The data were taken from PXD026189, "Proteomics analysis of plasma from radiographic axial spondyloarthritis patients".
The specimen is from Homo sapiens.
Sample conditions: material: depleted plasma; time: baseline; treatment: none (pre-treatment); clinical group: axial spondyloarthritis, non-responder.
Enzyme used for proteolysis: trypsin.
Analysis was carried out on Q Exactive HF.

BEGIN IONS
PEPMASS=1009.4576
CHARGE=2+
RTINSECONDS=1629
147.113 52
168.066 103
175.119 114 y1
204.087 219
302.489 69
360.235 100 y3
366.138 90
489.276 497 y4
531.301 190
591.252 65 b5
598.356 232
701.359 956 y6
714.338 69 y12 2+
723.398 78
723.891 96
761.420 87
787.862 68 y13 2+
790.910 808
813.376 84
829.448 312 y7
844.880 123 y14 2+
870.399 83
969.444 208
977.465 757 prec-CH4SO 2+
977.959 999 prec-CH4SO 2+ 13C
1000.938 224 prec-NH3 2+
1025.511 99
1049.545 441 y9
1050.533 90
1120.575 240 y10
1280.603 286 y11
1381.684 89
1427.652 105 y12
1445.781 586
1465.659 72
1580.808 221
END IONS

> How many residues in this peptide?
It has 17 residues.

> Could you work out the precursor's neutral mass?
First m/z − 1.00728, then × 2: 2016.901 Da.

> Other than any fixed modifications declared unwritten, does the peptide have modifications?
Yes, specifically oxidation on M5 and carbamidomethylation on C7.

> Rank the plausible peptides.
ITDNM[+15.9949]FC[+57.0215]AGYKPDEGKR
Probability correct: 0.99

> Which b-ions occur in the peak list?
b5.